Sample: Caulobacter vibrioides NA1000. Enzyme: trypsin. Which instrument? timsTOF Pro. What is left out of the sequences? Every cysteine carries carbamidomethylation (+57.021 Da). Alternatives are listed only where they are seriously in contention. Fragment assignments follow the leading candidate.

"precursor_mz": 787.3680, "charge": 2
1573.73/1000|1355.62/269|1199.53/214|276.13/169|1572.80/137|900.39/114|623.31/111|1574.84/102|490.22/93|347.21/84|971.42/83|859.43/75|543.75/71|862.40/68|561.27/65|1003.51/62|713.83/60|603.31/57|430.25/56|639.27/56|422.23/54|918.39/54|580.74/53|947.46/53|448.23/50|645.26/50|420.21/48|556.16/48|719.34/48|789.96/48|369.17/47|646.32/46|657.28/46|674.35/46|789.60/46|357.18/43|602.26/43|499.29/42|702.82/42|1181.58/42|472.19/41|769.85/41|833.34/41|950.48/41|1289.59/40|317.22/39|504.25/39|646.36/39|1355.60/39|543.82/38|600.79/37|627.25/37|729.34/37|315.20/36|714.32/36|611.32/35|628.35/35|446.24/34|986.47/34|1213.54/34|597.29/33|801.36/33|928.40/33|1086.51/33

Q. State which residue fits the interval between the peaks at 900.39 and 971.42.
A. The gap comes to 71.03. The residue that fits is alanine (A), residue mass 71.04.

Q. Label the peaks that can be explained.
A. 315.20 y3 +PAK; 446.24 y4 +M; 561.27 y5 +D; 900.39 y8 +SDH; 971.42 y9 +A; 1199.53 y11 +DL; 1355.62 y13 +GV; 713.83 y14 2+ +A; 276.13 b3 +FAG; 490.22 b5 +VD; 603.31 b6 +L; 674.35 b7 +A; 714.32 b14 2+; 646.36 a7; 1573.73 p

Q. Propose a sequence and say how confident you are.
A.
  FAGVDLASDHDMPAK (prob. 99%)

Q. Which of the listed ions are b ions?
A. b3, b5, b6, b7 and b14.

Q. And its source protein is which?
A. Phosphohydrolase, MutT/nudix family protein (CCNA_02354, A0A0H3CBV5), residues 148 to 162.

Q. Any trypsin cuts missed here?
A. None.

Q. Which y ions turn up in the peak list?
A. y3, y4, y5, y8, y9, y11, y13 and y14.